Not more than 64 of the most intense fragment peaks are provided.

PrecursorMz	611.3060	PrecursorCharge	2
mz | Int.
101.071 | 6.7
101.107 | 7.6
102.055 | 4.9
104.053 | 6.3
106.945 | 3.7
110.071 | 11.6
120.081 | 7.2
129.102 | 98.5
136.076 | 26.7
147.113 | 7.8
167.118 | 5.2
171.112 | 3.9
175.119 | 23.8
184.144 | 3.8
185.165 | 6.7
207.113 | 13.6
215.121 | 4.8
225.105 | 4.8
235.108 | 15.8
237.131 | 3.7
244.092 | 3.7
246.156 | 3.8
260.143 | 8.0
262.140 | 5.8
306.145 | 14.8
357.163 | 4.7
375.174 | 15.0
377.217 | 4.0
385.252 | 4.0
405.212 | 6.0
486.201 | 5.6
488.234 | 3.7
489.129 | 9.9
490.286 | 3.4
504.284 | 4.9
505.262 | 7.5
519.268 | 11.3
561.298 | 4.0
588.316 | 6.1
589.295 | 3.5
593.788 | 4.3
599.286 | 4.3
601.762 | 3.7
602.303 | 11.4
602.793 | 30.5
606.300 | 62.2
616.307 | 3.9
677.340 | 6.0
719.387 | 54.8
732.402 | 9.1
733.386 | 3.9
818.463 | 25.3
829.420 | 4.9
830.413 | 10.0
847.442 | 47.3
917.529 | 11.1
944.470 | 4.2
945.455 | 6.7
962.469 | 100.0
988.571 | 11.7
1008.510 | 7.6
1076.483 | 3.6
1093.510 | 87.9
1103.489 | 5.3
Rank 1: KMDQLSSWAR - near certain
Error: +0.2 ppm
Share of listed intensity explained: 57%
Backbone bonds with an ion: 8 of 9
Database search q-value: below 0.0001
Protein's organism: Akkermansia muciniphila
Stretches of unproven order: S7-W8
Fragment assignments:
ion	m/z
y8	962.469
y9	1093.510
y5	606.300
y6	719.387
y7	847.442
p-NH3^2+	602.793
y1	175.119
b3	375.174
p-H2O^2+	602.303
y4	519.268
y7-NH3	830.413
b2	260.143
a1	101.107
immonium Q	101.071
immonium M	104.053
a5	588.316
b4-NH3	486.201
b3-H2O	357.163
b5-NH3	599.286
b5	616.307
y2	246.156
int. DQ	244.092
y9-NH3	1076.483
Likely co-fragmented peptide: AYAVVITGETAK (2+), giving y1 147.113, b2 235.108, b3 306.145, b4 405.212, b5 504.284, y5 505.262, y8 818.463, y9 917.529, y10 988.571

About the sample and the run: Taxon: Akkermansia muciniphila ATCC BAA-835. The study examines how the gut bacterium Akkermansia muciniphila MucT adapts at the proteome level to dietary proanthocyanidins, with attention to iron acquisition and xenosiderophore uptake. Cultures were grown in basal medium with cranberry PACs, grape skin PACs, urolithin A or a vehicle control, in triplicate, and harvested after 12 and 21 hours. Recorded for this sample: strain: MucT (ATCC BAA-835); material: cells; medium: basal medium; treatment: vehicle control; time: 21 h. Cleaved with trypsin. Fragmentation: HCD; instrument: Orbitrap Exploris 480.